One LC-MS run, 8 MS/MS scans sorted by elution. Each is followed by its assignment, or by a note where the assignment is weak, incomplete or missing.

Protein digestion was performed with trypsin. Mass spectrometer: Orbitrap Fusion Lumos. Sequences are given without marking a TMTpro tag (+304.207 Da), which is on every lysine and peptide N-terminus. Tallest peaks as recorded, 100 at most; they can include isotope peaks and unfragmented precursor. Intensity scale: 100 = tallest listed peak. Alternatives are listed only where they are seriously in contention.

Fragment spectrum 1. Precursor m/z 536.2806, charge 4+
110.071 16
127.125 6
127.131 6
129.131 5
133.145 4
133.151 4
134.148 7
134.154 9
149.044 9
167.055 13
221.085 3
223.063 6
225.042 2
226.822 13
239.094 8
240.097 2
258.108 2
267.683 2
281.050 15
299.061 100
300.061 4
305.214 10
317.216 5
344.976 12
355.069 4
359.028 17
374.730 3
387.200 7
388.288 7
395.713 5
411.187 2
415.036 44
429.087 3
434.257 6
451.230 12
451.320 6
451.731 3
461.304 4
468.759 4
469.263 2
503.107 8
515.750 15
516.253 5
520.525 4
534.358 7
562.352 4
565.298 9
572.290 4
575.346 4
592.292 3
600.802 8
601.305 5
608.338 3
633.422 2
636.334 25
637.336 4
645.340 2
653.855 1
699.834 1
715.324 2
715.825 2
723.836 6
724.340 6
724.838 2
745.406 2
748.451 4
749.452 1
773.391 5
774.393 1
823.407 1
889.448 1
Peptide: EMAHQELGMEVMK picked at isotope +1
Match confidence: 0.99
Modifications: only the fixed ones; Monoisotopic mass: 2140.0976 Da; Neutral mass: 2141.093 Da (M+1 peak)
Labelled peaks: 110.07 [imm(H)], 127.13 [tag reporter], 127.13 [tag reporter], 129.13 [tag reporter], 133.15 [tag reporter], 133.15 [tag reporter], 134.15 [tag reporter], 134.15 [tag reporter], 305.21 [cleaved tag], 387.20 [b4++], 434.26 [b1+], 451.23 [b5++], 451.32 [y1+], 451.73 [b5++ isotope], 515.75 [b6++], 516.25 [b6++ isotope], 565.30 [b2+], 572.29 [b7++], 592.29 [b8-NH3++], 600.80 [b8++], 601.31 [b8++ isotope], 608.34 [a3+], 636.33 [b3+], 637.34 [b3+ isotope], 773.39 [b4+], 774.39 [b4+ isotope]

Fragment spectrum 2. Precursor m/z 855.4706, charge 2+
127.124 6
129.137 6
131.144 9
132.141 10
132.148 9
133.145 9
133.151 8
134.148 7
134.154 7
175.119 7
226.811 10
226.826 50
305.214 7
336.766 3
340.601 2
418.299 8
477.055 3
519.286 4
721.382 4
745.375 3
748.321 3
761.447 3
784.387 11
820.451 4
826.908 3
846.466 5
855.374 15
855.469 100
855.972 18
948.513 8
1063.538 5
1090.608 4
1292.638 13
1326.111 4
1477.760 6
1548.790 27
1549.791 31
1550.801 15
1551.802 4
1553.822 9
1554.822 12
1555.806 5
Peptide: IASANQ[+0.9840]VTTGVTSR
Match confidence: 0.55
Also possible: IASAN[+0.9840]QVTTGVTSR 0.40
The site of the modification is ambiguous.
Neutral mass: 1708.927 Da
Labelled peaks for the first candidate: 127.12 [tag reporter], 129.14 [tag reporter], 131.14 [tag reporter], 132.14 [tag reporter], 132.15 [tag reporter], 133.15 [tag reporter], 133.15 [tag reporter], 134.15 [tag reporter], 134.15 [tag reporter], 175.12 [y1+], 305.21 [cleaved tag], 418.30 [b1+], 519.29 [y5+], 721.38 [y7+], 761.45 [b5+], 820.45 [y8+], 846.47 [parent-H2O++], 855.47 [parent++], 855.97 [parent++ isotope], 1063.54 [y10+], 1090.61 [b8+], 1292.64 [y13+]

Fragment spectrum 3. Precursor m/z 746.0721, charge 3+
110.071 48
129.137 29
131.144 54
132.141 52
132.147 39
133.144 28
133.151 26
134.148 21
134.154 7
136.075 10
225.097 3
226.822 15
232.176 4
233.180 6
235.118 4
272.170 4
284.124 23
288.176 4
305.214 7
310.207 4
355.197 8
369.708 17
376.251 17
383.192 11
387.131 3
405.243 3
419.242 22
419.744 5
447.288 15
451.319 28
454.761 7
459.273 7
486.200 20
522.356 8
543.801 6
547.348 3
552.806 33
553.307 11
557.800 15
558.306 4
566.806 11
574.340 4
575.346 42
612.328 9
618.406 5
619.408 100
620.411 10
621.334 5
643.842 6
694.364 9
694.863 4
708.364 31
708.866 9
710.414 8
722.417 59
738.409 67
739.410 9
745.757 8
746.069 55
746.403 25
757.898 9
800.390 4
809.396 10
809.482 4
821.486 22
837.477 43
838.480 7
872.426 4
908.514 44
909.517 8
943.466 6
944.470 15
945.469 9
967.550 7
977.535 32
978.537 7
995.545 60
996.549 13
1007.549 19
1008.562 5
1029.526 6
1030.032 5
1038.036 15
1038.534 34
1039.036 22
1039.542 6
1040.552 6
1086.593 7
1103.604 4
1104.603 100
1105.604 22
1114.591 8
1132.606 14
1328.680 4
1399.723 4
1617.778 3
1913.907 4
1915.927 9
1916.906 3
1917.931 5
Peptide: unassigned
Neutral mass: 2235.194 Da

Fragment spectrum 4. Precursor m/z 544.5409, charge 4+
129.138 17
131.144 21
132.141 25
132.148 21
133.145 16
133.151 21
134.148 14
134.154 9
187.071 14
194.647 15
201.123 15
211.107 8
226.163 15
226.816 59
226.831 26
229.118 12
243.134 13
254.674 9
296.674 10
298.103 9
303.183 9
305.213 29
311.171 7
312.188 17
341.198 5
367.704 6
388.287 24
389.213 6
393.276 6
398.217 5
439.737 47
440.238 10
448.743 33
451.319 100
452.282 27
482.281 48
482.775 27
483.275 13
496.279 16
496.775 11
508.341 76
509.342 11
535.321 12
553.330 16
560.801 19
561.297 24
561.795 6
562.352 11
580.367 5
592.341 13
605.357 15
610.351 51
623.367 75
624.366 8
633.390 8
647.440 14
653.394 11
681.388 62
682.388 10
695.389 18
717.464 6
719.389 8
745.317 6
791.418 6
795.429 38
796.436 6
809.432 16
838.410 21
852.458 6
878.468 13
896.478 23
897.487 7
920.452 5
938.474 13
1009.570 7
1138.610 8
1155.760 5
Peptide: FTGANTLEVEGEN[+0.9840]GK
Match confidence: 0.99
Modifications: deamidation on N13; Monoisotopic mass: 2174.1352 Da; Neutral mass: 2174.134 Da
Labelled peaks: 129.14 [tag reporter], 131.14 [tag reporter], 132.14 [tag reporter], 132.15 [tag reporter], 133.15 [tag reporter], 133.15 [tag reporter], 134.15 [tag reporter], 134.15 [tag reporter], 187.07 [internal-EG], 201.12 [internal-EV-CO], 211.11 [internal-EV-H2O], 226.16 [y1++], 229.12 [internal-EV], 243.13 [internal-LE], 254.67 [y2++], 305.21 [cleaved tag], 312.19 [y3++], 367.70 [y4-H2O++], 451.32 [y1+], 452.28 [b1+], 508.34 [y2+], 509.34 [y2+ isotope], 535.32 [b2-H2O+], 553.33 [b2+], 592.34 [b3-H2O+], 605.36 [y3-H2O+], 610.35 [b3+], 623.37 [y3+], 624.37 [y3+ isotope], 653.39 [a4+], 681.39 [b4+], 682.39 [b4+ isotope], 791.42 [y5-H2O+], 795.43 [b5+], 796.44 [b5+ isotope], 809.43 [y5+], 878.47 [b6-H2O+], 896.48 [b6+], 897.49 [b6+ isotope], 938.47 [y6+], 1009.57 [b7+], 1138.61 [b8+]

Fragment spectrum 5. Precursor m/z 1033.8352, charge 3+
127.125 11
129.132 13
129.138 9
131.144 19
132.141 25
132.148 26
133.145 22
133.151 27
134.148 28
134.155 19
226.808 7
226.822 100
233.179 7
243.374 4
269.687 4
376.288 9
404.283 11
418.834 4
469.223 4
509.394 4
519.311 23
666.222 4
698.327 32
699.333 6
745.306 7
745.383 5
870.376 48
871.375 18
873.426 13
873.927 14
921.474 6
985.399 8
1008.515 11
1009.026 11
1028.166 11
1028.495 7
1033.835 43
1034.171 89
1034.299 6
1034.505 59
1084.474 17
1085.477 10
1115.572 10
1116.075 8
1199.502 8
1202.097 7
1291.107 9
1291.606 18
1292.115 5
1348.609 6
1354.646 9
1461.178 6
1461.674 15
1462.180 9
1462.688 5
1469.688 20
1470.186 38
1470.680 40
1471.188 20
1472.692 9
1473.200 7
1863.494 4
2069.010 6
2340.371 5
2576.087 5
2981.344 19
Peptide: VDGLH[+15.9949]YFSDNKDVDGDQTYMR
Match confidence: 0.35
Also possible: none of these 0.65
Neutral mass: 3098.484 Da
Labelled peaks: 127.13 [tag reporter], 129.13 [tag reporter], 129.14 [tag reporter], 131.14 [tag reporter], 132.14 [tag reporter], 132.15 [tag reporter], 133.15 [tag reporter], 133.15 [tag reporter], 134.15 [tag reporter], 134.16 [tag reporter], 376.29 [a1+], 404.28 [b1+], 469.22 [y3+], 519.31 [b2+], 698.33 [y5+], 699.33 [y5+ isotope], 870.38 [y7+], 871.38 [y7+ isotope], 873.43 [y12++], 873.93 [y12++ isotope], 985.40 [y8+], 1008.52 [b12++], 1009.03 [b12++ isotope], 1028.17 [parent-NH3+++], 1028.50 [parent-NH3+++ isotope], 1033.84 [parent+++], 1034.17 [parent+++ isotope], 1034.51 [parent+++ 2nd isotope], 1084.47 [y9+], 1085.48 [y9+ isotope], 1115.57 [b14++], 1116.08 [b14++ isotope], 1199.50 [y10+], 1291.11 [y19++], 1291.61 [y19++ isotope], 1292.12 [y19++ 2nd isotope], 1348.61 [y20++], 1354.65 [b9+]

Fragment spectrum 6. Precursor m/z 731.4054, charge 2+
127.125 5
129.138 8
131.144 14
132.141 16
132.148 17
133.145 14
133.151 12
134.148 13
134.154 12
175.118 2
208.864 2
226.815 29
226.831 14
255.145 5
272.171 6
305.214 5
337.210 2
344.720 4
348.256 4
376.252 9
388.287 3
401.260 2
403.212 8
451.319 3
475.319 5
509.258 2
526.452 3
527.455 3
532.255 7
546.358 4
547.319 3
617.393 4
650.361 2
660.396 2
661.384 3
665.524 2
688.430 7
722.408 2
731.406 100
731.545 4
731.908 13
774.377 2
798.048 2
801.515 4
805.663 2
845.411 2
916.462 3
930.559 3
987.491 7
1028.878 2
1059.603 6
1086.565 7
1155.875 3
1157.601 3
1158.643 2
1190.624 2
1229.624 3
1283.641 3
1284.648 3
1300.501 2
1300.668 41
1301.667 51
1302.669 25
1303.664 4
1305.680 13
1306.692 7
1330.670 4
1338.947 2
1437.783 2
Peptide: AVAAALEQ[+0.9840]MPR
Match confidence: 0.99
Modifications: deamidation on Q8; Monoisotopic mass: 1460.7982 Da; Neutral mass: 1460.796 Da
Labelled peaks: 127.13 [tag reporter], 129.14 [tag reporter], 131.14 [tag reporter], 132.14 [tag reporter], 132.15 [tag reporter], 133.15 [tag reporter], 133.15 [tag reporter], 134.15 [tag reporter], 134.15 [tag reporter], 175.12 [y1+], 255.15 [y2-NH3+], 272.17 [y2+], 305.21 [cleaved tag], 348.26 [a1+], 376.25 [b1+], 403.21 [y3+], 475.32 [b2+], 532.26 [y4+], 546.36 [b3+], 617.39 [b4+], 688.43 [b5+], 722.41 [parent-H2O++], 731.41 [parent++], 731.91 [parent++ isotope], 774.38 [y6+], 801.52 [b6+], 845.41 [y7+], 916.46 [y8+], 930.56 [b7+], 987.49 [y9+], 1059.60 [b8+], 1086.57 [y10+]

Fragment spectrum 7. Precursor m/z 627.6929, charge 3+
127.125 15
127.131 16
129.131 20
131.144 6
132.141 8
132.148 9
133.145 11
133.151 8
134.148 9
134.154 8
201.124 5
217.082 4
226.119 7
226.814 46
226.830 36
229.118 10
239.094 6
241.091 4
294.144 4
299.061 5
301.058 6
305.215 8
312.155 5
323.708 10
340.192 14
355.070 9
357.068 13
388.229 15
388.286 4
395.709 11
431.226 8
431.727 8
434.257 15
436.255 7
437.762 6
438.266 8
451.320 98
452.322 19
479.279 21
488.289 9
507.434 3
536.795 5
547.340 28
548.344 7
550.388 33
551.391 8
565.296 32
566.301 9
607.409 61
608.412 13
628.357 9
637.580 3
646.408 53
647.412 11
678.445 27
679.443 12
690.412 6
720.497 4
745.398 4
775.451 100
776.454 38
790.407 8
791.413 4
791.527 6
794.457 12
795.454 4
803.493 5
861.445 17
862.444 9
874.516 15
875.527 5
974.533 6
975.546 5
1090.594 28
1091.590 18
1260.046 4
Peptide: MQ[+0.9840]PQAIIDEVK
Match confidence: 0.98
Modifications: deamidation on Q2; Monoisotopic mass: 1880.0574 Da; Neutral mass: 1880.057 Da
Labelled peaks: 127.13 [tag reporter], 127.13 [tag reporter], 129.13 [tag reporter], 131.14 [tag reporter], 132.14 [tag reporter], 132.15 [tag reporter], 133.15 [tag reporter], 133.15 [tag reporter], 134.15 [tag reporter], 134.15 [tag reporter], 305.22 [cleaved tag], 436.26 [b1+], 451.32 [y1+], 452.32 [y1+ isotope], 550.39 [y2+], 551.39 [y2+ isotope], 565.30 [b2+], 566.30 [b2+ isotope], 790.41 [b4+], 791.41 [b4+ isotope], 794.46 [y4+], 795.45 [y4+ isotope], 861.45 [b5+], 862.44 [b5+ isotope], 974.53 [b6+]

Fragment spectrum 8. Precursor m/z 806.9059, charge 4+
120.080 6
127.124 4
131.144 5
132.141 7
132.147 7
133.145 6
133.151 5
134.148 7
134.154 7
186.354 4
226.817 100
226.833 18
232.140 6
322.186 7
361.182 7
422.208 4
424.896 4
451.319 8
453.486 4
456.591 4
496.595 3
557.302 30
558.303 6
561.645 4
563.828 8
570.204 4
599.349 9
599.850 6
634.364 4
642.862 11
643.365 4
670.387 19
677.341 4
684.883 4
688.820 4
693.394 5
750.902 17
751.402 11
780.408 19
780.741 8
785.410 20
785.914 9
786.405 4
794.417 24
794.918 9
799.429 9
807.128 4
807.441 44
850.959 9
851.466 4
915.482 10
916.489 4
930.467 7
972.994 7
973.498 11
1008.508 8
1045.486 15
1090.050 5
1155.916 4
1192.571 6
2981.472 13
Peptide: KGSMNASTDSLEDAFDM[+15.9949]ELPVEGR picked at isotope +1
Match confidence: 0.90
Modifications: oxidation on M17; Monoisotopic mass: 3222.5670 Da; Neutral mass: 3223.594 Da (M+1 peak)
Labelled peaks: 120.08 [imm(F)], 127.12 [tag reporter], 131.14 [tag reporter], 132.14 [tag reporter], 132.15 [tag reporter], 133.15 [tag reporter], 133.15 [tag reporter], 134.15 [tag reporter], 134.15 [tag reporter], 232.14 [y2+], 361.18 [y3+], 557.30 [y5+], 558.30 [y5+ isotope], 563.83 [b5++], 599.35 [b6++], 599.85 [b6++ isotope], 642.86 [b7++], 643.37 [b7++ isotope], 670.39 [y6+], 693.39 [b8++], 750.90 [b9++], 751.40 [b9++ isotope], 785.41 [b10-H2O++], 785.91 [b10-H2O++ isotope], 794.42 [b10++], 794.92 [b10++ isotope], 799.43 [y7+], 850.96 [b11++], 851.47 [b11++ isotope], 915.48 [b12++], 972.99 [b13++], 973.50 [b13++ isotope], 1008.51 [b14++]